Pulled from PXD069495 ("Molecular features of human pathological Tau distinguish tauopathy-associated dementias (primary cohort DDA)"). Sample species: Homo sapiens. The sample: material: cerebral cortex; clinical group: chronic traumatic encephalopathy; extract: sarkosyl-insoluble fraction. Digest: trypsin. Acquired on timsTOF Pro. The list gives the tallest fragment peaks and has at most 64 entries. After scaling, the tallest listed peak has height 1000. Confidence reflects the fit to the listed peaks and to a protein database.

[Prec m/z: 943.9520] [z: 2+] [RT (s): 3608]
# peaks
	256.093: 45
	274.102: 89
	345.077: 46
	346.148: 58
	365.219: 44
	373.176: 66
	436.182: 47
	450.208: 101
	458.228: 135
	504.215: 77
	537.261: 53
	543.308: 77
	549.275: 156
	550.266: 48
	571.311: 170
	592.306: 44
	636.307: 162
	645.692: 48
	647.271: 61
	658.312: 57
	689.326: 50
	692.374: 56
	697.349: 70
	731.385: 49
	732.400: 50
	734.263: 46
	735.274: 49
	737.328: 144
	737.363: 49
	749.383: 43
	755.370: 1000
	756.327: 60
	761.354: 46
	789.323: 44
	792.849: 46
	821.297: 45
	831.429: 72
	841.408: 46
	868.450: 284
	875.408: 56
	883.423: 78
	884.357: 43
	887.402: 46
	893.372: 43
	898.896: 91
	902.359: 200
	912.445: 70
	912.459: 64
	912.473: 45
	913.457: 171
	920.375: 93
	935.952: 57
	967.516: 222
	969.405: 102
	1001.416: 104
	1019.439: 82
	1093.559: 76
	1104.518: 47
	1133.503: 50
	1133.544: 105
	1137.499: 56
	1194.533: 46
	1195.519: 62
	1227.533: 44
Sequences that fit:
#1 DSAVMDDSVVIPSHQVST, 0.99
Modifications: none
Calculated mass: 1885.8728 Da
Precursor mass error: +8.8 ppm
Matched intensity: 50%
Backbone bonds with an ion: 9 of 17
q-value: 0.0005
Protein match: Ankyrin-2 (ANK2, Q01484)
Protein's organism: Homo sapiens
Neutral mass: 1885.889 Da
Termini: one end was not made by the enzyme
Residues whose order the peaks leave open: D1-A3, S13-T18
Marked peaks: 755.370 (y7), 868.450 (y8), 967.516 (y9), 902.359 (b9-H2O), 636.307 (int PSHQVS), 549.275 (int PSHQV), 1001.416 (b10-H2O), 450.208 (int PSHQ), 920.375 (b9), 274.102 (b3), 1019.439 (b10), 504.215 (b5), 373.176 (b4), 658.312 (y6), 875.408 (b17-H2O 2+), 737.363 (y7-H2O), 734.263 (b7), 256.093 (b3-H2O), 821.297 (b8)